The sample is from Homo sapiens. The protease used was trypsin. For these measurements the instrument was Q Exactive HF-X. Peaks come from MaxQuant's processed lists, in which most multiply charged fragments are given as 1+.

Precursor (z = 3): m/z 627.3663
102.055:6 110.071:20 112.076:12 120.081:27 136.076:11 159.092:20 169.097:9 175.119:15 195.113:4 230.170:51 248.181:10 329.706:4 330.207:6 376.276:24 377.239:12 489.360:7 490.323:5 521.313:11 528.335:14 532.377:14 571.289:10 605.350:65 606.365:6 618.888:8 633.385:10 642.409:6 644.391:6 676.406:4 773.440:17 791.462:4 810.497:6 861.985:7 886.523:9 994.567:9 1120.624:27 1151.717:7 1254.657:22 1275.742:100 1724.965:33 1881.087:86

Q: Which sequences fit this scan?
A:
1) [TMT6plex]-FLDPAIWFEK[TMT6plex]R (prob. 99%)

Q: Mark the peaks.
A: 102.055 [Imm-E]; 120.081 [Imm-F]; 159.092 [Imm-W]; 169.097 [internal PA]; 175.119 [y1]; 230.170 [cleaved tag]; 377.239 [b1]; 490.323 [b2]; 532.377 [y2]; 605.350 [b3]; 644.391 [y3-NH3]; 773.440 [b5]; 791.462 [y4-NH3]; 886.523 [b6]; 994.567 [y5]; 1275.742 [y8]

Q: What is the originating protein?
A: Serine-protein kinase ATM (ATM, Q13315), residues 2839 to 2849.

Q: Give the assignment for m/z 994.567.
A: The signal at m/z 994.567 corresponds to y5, namely the last 5 residues (WFEKR), charge 1+.